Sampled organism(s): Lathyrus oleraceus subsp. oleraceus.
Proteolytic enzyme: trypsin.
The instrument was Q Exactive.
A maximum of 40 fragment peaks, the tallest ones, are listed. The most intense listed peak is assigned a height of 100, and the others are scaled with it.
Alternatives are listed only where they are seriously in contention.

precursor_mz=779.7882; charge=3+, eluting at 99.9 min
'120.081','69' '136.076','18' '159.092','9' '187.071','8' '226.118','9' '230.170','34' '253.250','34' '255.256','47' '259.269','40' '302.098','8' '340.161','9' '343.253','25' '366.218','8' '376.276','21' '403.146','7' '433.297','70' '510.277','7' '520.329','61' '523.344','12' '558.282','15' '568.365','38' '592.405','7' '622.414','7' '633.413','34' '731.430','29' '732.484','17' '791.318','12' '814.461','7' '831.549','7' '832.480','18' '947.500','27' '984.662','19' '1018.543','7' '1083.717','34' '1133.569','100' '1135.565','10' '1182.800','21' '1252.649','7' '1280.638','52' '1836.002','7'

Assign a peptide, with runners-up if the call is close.
(+229.16)-LPQYTDADFILVVLSGK(+229.16) (confidence 0.99)

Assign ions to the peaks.
120.08 -> immonium F | 136.08 -> immonium Y | 187.07 -> internal DA | 226.12 -> internal PQ | 230.17 -> cleaved tag | 302.10 -> internal DAD | 343.25 -> b1+ | 376.28 -> y1+ | 403.15 -> internal TDAD | 433.30 -> y2+ | 520.33 -> y3+ | 568.37 -> b3+ | 633.41 -> y4+ | 731.43 -> b4+ | 732.48 -> y5+ | 814.46 -> b5-H2O+ | 831.55 -> y6+ | 832.48 -> b5+ | 947.50 -> b6+ | 1018.54 -> b7+ | 1133.57 -> b8+ | 1252.65 -> a9+ | 1280.64 -> b9+

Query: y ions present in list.
y1, y2, y3, y4, y5 and y6.

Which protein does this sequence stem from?
Provicilin (P02854, Pisum sativum), residues 74 to 90 (other genes whose proteins hold it: 9).